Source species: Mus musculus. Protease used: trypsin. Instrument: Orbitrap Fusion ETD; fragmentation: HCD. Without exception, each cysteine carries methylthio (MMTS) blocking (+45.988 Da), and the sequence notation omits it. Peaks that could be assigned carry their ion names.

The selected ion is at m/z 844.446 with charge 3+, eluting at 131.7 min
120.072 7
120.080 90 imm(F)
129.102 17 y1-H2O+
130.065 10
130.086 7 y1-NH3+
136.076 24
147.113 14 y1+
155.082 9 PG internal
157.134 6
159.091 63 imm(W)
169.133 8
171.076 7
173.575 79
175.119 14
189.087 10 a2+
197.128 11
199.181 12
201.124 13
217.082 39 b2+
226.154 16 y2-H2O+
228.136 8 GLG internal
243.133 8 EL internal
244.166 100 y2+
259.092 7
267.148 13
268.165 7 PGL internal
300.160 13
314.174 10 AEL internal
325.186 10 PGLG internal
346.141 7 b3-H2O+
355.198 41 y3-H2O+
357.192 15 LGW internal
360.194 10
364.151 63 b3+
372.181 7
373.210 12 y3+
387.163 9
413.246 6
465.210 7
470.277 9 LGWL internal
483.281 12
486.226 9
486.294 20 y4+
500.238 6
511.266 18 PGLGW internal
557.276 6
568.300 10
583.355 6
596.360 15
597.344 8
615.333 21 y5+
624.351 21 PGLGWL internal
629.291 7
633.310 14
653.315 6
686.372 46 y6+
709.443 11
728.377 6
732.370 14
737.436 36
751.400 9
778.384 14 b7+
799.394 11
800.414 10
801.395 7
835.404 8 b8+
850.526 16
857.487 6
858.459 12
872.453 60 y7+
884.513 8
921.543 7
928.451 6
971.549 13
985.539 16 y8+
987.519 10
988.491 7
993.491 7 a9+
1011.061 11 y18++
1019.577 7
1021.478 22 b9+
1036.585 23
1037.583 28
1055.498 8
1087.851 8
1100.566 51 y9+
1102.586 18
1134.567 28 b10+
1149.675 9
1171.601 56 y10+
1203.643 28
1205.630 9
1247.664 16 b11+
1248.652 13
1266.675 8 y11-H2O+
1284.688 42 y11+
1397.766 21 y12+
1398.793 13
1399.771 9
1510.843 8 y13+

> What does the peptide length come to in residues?
22 amino acid residues.

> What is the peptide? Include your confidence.
TDFFPGLGWLLLADLWAELEPK
Certainty: 99%
Alternatives: none found

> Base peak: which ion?
At m/z 244.166: y2+, corresponding to the last 2 residues (PK), charge 1+.

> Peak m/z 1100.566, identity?
mz=1100.566; ion=y9+; description=the last 9 residues (DLWAELEPK), charge 1+

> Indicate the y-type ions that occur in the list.
y1, y2, y3, y4, y5, y6, y7, y8, y9, y10, y11, y12, y13 and y18.

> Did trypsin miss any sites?
No missed cleavages.